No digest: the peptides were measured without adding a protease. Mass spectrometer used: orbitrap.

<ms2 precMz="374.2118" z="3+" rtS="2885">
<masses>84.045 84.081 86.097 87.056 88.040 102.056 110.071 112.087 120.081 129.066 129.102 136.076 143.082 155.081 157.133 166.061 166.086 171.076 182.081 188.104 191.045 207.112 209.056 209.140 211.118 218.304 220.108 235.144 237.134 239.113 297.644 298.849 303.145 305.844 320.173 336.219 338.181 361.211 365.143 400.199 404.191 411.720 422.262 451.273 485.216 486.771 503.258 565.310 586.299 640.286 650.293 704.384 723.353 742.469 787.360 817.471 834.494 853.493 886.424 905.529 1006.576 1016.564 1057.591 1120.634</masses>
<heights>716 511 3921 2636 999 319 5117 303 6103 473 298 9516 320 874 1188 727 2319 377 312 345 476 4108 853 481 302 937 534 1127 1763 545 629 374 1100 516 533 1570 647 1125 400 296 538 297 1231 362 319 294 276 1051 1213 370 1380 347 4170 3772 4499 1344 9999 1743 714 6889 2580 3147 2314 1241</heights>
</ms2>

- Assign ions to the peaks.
  182.081 -> y1, 338.181 -> y2, 451.273 -> y3, 565.310 -> y4, 361.211 -> y5^2, 834.494 -> y6, 905.529 -> y7, 1006.576 -> y8, 320.173 -> y2-18, 704.384 -> y5-17, 817.471 -> y6-17, 87.056 -> a1, 188.104 -> a2, 86.097 -> imm(L/I), 112.087 -> imm(R-17), 136.076 -> imm(Y)

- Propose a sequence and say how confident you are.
  NTALRNLRY
Confidence in the match: high

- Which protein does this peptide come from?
  Zinc finger protein 280D (ZNF280D, Q6N043), residues 611 to 619.

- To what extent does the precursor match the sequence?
  The calculated value is m/z 374.2122, and the resulting error is -1.2 ppm.